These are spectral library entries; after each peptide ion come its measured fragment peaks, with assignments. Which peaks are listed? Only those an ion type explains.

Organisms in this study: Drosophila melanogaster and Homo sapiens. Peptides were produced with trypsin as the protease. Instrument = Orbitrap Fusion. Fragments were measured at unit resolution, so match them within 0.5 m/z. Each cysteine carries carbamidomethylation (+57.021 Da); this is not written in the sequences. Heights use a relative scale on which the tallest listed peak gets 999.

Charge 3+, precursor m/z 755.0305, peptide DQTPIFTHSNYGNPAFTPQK
120.1 ... 165 = F immonium
129.1 ... 387 = y1-H2O
136.1 ... 294 = Y immonium
147.1 ... 170 = y1
226.1 ... 367 = b2-H2O
244.0 ... 999 = b2
257.1 ... 77 = y2-H2O
258.1 ... 174 = y2-NH3
275.1 ... 124 = y2
328.1 ... 140 = b3-NH3
345.1 ... 355 = b3
354.2 ... 81 = y3-H2O
372.2 ... 794 = y3
373.1 ... 106 = y3 isotope
394.7 ... 255 = y7++
473.2 ... 269 = y4
620.3 ... 173 = y5
662.3 ... 79 = y12++
691.4 ... 92 = y6
772.6 ... 78 = y14-H2O++
781.4 ... 110 = y14++
788.3 ... 470 = y7
789.4 ... 184 = y7 isotope
854.9 ... 305 = y15++
902.4 ... 107 = y8
960.5 ... 641 = y17++
1010.5 ... 272 = y18++ or b9-NH3
Chance of being right: 99%

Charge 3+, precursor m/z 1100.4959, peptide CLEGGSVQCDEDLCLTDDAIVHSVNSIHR
133.0 ... 155 = a1
175.1 ... 222 = y1
246.1 ... 999 = a2
274.1 ... 478 = b2
295.2 ... 59 = y2-NH3
312.1 ... 148 = y2
385.1 ... 88 = b3-H2O
403.1 ... 448 = b3
404.1 ... 147 = b3 isotope
425.2 ... 57 = y3
475.3 ... 221 = y8++
512.2 ... 73 = y4
586.1 ... 76 = b6-H2O
604.1 ... 67 = b6
617.0 ... 91 = y11++
626.3 ... 114 = y5
685.2 ... 136 = b7-H2O
725.3 ... 91 = y6
782.7 ... 160 = y14++
812.4 ... 230 = y7
813.3 ... 245 = b8-H2O
839.1 ... 171 = y15++
919.2 ... 213 = y16++ or b16++
949.4 ... 361 = y8
950.4 ... 139 = y8 isotope
966.6 ... 103 = y17-H2O++ or y26+++
975.4 ... 93 = y17++
1048.4 ... 280 = y9
1049.5 ... 93 = y9 isotope
1097.4 ... 224 = y19++
1155.1 ... 121 = y20++
1235.1 ... 116 = y21++
Chance of being right: 99%

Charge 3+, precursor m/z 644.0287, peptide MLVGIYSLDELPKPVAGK
136.0 ... 286 = Y immonium
147.1 ... 87 = y1
187.1 ... 186 = y2-NH3
204.1 ... 89 = y2
217.1 ... 999 = a2
245.1 ... 591 = b2
275.1 ... 119 = y3
344.1 ... 99 = b3
401.2 ... 93 = b4
471.2 ... 344 = y5
472.2 ... 111 = y5 isotope
627.4 ... 155 = y12++
696.4 ... 504 = y7
697.3 ... 130 = y7 isotope
709.0 ... 416 = y13++
730.4 ... 70 = b13++
793.9 ... 313 = y15++
809.4 ... 112 = y8
843.5 ... 258 = y16++
938.4 ... 154 = y9
939.4 ... 64 = y9 isotope
1053.4 ... 202 = y10
1054.5 ... 117 = y10 isotope
1166.6 ... 92 = y11
Chance of being right: 99%